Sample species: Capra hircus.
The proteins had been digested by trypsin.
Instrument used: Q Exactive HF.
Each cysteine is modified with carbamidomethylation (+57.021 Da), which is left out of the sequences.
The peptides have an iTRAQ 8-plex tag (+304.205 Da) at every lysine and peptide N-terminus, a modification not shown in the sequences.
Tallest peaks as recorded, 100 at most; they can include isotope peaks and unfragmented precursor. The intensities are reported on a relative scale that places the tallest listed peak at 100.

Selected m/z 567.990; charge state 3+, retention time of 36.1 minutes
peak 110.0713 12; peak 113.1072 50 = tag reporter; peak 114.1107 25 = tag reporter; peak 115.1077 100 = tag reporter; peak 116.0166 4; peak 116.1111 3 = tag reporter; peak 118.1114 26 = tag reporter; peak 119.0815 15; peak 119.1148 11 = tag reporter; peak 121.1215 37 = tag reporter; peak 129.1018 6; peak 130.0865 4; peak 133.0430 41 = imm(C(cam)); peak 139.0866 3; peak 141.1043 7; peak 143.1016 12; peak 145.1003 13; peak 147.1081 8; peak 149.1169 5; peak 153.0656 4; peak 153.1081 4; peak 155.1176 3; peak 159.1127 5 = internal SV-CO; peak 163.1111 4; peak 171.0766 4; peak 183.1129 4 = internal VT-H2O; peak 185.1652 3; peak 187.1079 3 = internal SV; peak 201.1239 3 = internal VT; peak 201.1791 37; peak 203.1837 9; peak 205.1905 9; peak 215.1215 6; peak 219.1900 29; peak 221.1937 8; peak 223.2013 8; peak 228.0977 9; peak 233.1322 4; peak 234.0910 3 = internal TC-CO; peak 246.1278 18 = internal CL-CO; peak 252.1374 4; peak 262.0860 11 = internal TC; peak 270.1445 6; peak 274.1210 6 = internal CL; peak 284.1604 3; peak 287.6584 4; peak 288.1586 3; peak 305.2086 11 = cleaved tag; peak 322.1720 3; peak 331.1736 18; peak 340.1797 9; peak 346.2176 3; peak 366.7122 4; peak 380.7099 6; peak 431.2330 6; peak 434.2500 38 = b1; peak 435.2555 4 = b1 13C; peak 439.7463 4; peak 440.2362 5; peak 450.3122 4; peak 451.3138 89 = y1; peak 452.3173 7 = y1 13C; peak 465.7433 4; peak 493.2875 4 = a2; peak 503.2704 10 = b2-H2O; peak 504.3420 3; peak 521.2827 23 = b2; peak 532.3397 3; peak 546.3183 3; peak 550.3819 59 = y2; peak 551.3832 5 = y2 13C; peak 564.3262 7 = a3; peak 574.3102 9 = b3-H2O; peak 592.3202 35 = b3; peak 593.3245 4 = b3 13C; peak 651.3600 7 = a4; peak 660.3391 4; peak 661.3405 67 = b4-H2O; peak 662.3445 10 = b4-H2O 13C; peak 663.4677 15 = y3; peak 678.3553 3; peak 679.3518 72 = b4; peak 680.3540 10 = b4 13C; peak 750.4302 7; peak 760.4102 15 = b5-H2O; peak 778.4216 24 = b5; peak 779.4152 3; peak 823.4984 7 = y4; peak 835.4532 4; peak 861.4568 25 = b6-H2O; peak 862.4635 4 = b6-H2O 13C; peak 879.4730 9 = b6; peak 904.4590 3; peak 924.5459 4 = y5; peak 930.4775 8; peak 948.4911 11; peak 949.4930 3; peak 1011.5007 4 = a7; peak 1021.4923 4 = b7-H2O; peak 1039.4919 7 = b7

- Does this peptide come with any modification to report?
  No, nothing to report.

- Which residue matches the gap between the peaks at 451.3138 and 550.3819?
  The match is valine (V): gap 99.0681, residue mass 99.0684.

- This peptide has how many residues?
  Its length is 10 residues.

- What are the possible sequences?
  ESASVTCLVK (0.99)

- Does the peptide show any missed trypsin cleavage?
  No, none.

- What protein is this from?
  Ig-like domain-containing protein (A0A8C2P7A6), residues 374 to 383 (shared; other genes: 2).

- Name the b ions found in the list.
  b1, b2, b3, b4, b5, b6 and b7.

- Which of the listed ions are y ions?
  y1, y2, y3, y4 and y5.